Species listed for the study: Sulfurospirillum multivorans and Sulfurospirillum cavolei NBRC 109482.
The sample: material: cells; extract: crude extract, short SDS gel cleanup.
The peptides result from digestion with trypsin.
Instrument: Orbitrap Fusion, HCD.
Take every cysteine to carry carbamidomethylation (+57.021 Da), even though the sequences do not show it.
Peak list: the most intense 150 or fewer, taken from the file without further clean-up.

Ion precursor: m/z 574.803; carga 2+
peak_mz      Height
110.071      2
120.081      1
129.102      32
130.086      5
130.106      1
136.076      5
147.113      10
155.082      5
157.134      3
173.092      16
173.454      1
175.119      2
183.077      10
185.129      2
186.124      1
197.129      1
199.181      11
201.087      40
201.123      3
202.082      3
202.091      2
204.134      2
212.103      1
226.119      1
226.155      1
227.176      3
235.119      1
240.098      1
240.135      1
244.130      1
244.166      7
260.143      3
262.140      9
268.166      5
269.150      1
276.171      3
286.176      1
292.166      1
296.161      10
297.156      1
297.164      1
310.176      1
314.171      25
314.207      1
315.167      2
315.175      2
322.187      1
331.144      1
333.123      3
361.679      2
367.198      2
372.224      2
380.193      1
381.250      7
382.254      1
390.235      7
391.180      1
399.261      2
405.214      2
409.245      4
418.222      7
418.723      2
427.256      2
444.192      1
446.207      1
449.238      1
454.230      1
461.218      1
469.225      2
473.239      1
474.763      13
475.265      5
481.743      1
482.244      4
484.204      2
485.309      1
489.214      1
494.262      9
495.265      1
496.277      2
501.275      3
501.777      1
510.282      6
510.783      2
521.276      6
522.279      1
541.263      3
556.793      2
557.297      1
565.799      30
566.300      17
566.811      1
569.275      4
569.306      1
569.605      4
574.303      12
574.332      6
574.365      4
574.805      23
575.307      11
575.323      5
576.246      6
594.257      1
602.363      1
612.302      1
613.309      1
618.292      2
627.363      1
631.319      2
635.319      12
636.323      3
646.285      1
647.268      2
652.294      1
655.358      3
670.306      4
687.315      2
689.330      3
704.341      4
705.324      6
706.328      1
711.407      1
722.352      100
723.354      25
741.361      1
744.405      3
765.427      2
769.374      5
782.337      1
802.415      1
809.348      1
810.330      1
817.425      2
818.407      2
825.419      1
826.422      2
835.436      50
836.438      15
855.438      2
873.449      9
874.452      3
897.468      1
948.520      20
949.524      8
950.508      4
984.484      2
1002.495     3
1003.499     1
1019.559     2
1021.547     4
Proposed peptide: EALISNMKDK
Reliability: 99%
Runners-up: none close
PTMs: none
Elemental formula: C48H85N13O17S
Cleavages seen: 9 of 9
From protein: Threonine--tRNA ligase (thrS, A0AA86AK85)
Protein's organism: Sulfurospirillum multivorans
Neutral mass: 1147.591 Da
Order not fixed by the main ion series: none
Fragment assignments: 129.102: y1-H2O | 130.086: y1-NH3 | 130.106: y1-H2O isotope | 147.113: y1 | 157.134: int. AL-CO | 173.092: a2 | 183.077: b2-H2O | 185.129: int. AL | 199.181: int. LI-CO | 201.087: b2 | 201.123: int. IS | 202.082: int. SN | 202.091: b2 isotope | 227.176: int. LI | 244.130: y2-H2O | 260.143: int. MK | 262.140: y2 | 286.176: a3 | 296.161: b3-H2O | 297.156: int. ISN-H2O | 297.164: b3-H2O isotope | 314.171: b3 | 314.207: int. LIS | 315.167: int. ISN | 315.175: b3 isotope | 333.123: int. SNM | 361.679: y6++ | 372.224: y3-H2O | 390.235: y3 | 399.261: a4 | 409.245: b4-H2O | 418.222: y7++ | 418.723: y7++ isotope | 427.256: b4 | 446.207: int. ISNM | 461.218: int. SNMK | 474.763: y8++ | 475.265: y8++ isotope | 489.214: int. NMKD | 496.277: b5-H2O | 501.275: y9-H2O++ | 501.777: y9-H2O++ isotope | 510.282: y9++ | 510.783: y9++ isotope | 521.276: y4 | 522.279: y4 isotope | 565.799: prec-H2O++ | 566.300: prec-H2O++ isotope | 574.805: prec++ | 575.307: prec++ isotope | 618.292: y5-NH3 | 635.319: y5 | 636.323: y5 isotope | 704.341: y6-H2O | 705.324: y6-NH3 | 706.328: y6-NH3 isotope | 722.352: y6 | 723.354: y6 isotope | 741.361: b7-H2O | 817.425: y7-H2O | 818.407: y7-NH3 | 835.436: y7 | 836.438: y7 isotope | 948.520: y8 | 949.524: y8 isotope | 984.484: b9-H2O | 1002.495: b9 | 1003.499: b9 isotope | 1019.559: y9
Apparently also in the isolation window: QEKDYYKVESSYGK [z=3] - 204.134: y2 | 367.198: y3 | 454.230: y4 | 541.263: y5 | 670.306: y6 | 769.374: y7 | 897.468: y8